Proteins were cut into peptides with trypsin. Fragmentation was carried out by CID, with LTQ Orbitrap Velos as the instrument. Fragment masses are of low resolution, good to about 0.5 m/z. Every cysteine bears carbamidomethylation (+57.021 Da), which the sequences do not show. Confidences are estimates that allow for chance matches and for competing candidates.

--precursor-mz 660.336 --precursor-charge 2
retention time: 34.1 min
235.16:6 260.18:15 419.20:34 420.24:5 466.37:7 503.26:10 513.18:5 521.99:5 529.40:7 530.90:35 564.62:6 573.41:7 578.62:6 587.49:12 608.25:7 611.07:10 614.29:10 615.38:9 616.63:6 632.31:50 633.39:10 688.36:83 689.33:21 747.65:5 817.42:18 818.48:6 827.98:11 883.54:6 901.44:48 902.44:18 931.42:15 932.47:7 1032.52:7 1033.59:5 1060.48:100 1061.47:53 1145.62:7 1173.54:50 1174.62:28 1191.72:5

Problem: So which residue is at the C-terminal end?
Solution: That is lysine (K).

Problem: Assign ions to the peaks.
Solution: 260.18 = y2 +LK, 503.26 = y4 +NE, 632.31 = y5 +E, 901.44 = y8 +PGD, 529.40 = y9(2+) +R, 611.07 = y10(2+) +Y, 419.20 = b3 +VYR, 573.41 = b5 +PG, 688.36 = b6 +D, 817.42 = b7 +E, 931.42 = b8 +N, 466.37 = b8(2+), 1060.48 = b9 +E, 530.90 = b9(2+), 1173.54 = b10 +L, 587.49 = b10(2+), 614.29 = y5-H2O, 883.54 = y8-H2O, 235.16 = a2, 1032.52 = a9, 1145.62 = a10, 420.24 = b3 M+1, 633.39 = y5 M+1, 689.33 = b6 M+1, 818.48 = b7 M+1, 902.44 = y8 M+1, 932.47 = b8 M+1, 1061.47 = b9 M+1, 1174.62 = b10 M+1

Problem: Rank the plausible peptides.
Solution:
1. VYRPGDENELK: very high

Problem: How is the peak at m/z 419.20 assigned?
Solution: The peak at m/z 419.20 belongs to b3, i.e. the first 3 residues (VYR), charge 1+.

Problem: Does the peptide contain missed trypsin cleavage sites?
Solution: None were missed.

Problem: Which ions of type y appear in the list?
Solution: y2, y4, y5, y8, y9 and y10.